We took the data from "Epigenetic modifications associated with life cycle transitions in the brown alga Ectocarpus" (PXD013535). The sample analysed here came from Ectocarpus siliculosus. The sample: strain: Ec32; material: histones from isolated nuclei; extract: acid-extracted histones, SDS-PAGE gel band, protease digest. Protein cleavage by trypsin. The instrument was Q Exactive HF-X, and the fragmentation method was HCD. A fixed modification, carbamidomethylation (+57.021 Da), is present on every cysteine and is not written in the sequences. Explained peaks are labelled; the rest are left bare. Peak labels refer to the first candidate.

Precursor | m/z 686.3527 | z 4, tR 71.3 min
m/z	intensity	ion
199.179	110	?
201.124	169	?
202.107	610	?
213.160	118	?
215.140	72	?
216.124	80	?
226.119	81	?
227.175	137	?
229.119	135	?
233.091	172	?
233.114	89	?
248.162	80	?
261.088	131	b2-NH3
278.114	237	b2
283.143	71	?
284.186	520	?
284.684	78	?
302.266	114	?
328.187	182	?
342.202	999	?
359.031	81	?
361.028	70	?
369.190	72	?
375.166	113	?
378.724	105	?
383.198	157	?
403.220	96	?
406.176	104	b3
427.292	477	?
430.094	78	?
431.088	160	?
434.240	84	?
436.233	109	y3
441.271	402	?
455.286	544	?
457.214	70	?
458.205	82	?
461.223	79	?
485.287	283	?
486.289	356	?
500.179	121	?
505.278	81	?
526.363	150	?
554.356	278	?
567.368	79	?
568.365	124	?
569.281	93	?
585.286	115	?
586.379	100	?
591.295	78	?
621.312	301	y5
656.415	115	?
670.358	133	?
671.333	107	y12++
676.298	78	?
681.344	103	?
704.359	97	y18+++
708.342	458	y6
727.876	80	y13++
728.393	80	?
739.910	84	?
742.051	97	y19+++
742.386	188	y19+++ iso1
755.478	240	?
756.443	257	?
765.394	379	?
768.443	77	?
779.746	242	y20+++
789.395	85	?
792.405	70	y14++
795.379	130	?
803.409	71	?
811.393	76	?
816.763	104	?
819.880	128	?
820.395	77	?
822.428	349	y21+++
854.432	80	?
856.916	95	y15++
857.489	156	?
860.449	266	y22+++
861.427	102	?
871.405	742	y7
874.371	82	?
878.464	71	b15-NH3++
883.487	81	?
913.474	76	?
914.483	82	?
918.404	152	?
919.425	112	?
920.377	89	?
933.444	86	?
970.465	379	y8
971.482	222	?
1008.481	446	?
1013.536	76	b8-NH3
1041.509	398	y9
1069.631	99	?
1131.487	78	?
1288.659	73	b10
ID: YNQLLRIEEELGDKAVYSGQNFR (prob. 99%)
Modifications: none
Chemical formula: C121H188N34O39
Explained intensity: 27%
Bond coverage: 15 of 22
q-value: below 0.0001
Protein's organism: Ectocarpus siliculosus
Measured neutral mass: 2741.382 Da
Further peaks fit a co-eluting peptide: EGSFPGDM(+15.99)TLGGEPYAWTK (3+), giving y2 248.162, y3 434.240, y4 505.278, y6 765.394, y9 1008.481